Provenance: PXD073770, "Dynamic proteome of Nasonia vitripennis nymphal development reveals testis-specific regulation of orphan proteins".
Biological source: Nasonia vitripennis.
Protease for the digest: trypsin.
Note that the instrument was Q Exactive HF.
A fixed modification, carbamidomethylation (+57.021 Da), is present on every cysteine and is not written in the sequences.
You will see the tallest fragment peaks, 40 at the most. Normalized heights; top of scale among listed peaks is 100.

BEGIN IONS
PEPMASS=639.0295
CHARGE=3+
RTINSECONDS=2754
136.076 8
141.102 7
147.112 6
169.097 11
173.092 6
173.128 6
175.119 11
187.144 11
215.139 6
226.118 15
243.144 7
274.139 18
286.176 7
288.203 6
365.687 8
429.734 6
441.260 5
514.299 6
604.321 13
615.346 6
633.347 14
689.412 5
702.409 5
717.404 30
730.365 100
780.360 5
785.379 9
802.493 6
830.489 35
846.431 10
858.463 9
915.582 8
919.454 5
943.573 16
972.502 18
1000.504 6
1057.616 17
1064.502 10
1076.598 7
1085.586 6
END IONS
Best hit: RGQVYLLLNKPNACIR (99%)
Mods: only the fixed ones
Molecular formula: C84H143N27O22S
Calculated monoisotopic mass: 1914.0622 Da
Mass error: +2.3 ppm
Explained intensity: 67%
From protein: STI1 domain-containing protein (100680118, A0A7M7HAW2)
Species: Nasonia vitripennis
Fragment matches: imm(Y) at 136.08, y1 at 175.12, internal-NK at 243.14, y2 at 288.20, y6²⁺ at 365.69, y7²⁺ at 429.73, b4 at 441.26, b5 at 604.32, prec-NH3³⁺ at 633.35, a6 at 689.41, b6 at 717.40, y6 at 730.37, a7 at 802.49, b7 at 830.49, y7 at 858.46, a8 at 915.58, b8 at 943.57, y8 at 972.50, b9 at 1057.62, y9 at 1085.59